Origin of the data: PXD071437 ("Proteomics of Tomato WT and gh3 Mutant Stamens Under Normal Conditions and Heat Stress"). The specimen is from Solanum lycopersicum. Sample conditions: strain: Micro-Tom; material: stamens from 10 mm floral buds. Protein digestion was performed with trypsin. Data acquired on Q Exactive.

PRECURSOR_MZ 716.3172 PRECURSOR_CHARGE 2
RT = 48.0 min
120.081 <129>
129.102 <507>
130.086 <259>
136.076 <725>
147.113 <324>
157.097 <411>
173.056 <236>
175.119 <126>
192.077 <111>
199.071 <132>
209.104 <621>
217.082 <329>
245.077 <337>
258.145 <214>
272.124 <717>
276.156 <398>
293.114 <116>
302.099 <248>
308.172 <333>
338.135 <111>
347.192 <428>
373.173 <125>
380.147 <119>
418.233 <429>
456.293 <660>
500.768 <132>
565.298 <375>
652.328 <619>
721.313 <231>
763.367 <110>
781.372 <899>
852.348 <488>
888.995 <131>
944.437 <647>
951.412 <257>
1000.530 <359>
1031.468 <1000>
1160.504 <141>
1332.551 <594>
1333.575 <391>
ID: VGDESYESFAAEK [99%]
Modified residues: none; Protein match: alanine transaminase (LOC101246035, A0A3Q7FWB5); Species: Solanum lycopersicum; Measured neutral mass: 1430.620 Da
Fragment annotation: 1031.468 y9+; 781.372 y7+; 136.076 imm Y; 272.124 b3+; 944.437 y8+; 652.328 y6+; 1332.551 y12+; 129.102 a2+; 418.233 y4+; 347.192 y3+; 157.097 b2+; 276.156 y2+; 565.298 y5+; 245.077 internal DE; 217.082 internal ES; 147.113 y1+; 130.086 y1-NH3+; 302.099 internal GDE; 173.056 internal GD; 258.145 y2-H2O+; 1160.504 y10+; 199.071 internal ES-H2O; 120.081 imm F; 380.147 internal ESY; 293.114 internal YE; 763.367 y7-H2O+